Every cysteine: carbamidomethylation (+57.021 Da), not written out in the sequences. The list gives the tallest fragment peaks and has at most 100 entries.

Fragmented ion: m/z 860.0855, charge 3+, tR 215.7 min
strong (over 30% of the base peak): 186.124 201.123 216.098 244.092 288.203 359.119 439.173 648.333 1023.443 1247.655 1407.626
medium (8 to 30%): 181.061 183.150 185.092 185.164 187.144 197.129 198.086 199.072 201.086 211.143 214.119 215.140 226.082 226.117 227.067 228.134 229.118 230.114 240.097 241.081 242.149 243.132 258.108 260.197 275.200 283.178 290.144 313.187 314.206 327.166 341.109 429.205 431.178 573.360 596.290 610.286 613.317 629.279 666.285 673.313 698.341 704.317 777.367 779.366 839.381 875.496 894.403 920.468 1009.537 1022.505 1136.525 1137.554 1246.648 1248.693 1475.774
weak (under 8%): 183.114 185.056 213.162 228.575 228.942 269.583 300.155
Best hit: NVNTALNTTQIPSSIEDIFNDDR with an M+1 precursor (80%) / none of these (20%)
What each peak is: 186.124 a2, 214.119 b2, 290.144 y2, 429.205 b4, 629.279 int PSSIED, 666.285 y5, 704.317 y12(2+), 779.366 y6, 894.403 y7, 1023.443 y8, 1136.525 y9, 1407.626 y12

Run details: Taxonomy: Homo sapiens. Sample details: material: colon mucosa biopsy; clinical group: rheumatoid arthritis, gastrointestinal healthy; method: label-free LC-MS/MS, Q Exactive Plus, positive DDA. The proteins had been digested by trypsin. Fragment ions were generated by HCD.